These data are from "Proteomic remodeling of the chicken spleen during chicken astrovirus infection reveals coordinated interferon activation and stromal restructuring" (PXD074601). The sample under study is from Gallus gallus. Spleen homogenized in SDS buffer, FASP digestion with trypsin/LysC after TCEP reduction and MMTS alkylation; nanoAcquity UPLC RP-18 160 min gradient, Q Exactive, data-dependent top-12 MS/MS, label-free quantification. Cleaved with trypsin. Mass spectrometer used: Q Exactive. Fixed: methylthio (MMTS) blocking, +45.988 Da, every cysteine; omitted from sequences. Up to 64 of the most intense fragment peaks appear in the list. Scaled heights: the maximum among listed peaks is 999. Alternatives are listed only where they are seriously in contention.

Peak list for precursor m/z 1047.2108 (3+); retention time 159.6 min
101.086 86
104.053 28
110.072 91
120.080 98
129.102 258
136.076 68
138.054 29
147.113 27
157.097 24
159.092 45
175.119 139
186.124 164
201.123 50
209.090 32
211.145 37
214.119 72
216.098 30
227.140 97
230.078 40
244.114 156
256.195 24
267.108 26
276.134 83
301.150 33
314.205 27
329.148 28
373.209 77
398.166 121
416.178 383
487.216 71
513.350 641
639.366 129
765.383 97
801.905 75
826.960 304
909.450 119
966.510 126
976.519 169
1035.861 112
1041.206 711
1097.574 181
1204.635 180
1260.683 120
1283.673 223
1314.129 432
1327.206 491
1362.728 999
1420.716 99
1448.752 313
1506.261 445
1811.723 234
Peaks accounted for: y1 +R 175.119 | y4 +KPL 513.350 | y11²⁺ 639.366 | y14²⁺ +CIL 826.960 | y17²⁺ +ALD 976.519 | y19²⁺ +LE 1097.574 | y21²⁺ +TL 1204.635 | y23²⁺ +GT 1283.673 | y24²⁺ +S 1327.206 | y25²⁺ +A 1362.728 | y27²⁺ +GN[+0.9840] 1448.752 | y28²⁺ +D 1506.261 | b3 +KDG 301.150 | b4 +N[+0.9840] 416.178 | b5 +A 487.216 | b5²⁺ 244.114 | b25²⁺ 1314.129 | y11-NH3 1260.683 | b4-H2O 398.166 | precursor-H2O³⁺ 1041.206 | internal-LP 211.145 | internal-ASG 216.098 | internal-GTTL 373.209
Top candidate: KDGN[+0.9840]ASGTTLLEALDCILPPTRPTDKPLR
Assignment confidence: highly likely
Runners-up: -
PTMs: deamidation on N4
Elemental formula: C134H227N37O45S2
Bonds covered: 13 of 28
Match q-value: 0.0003
Observed mass: 3138.611 Da
Order not shown by the fragments: G7-T8, T9-L10, L11-E12, A13-D15, C16-L18, P19-D25, K26-L28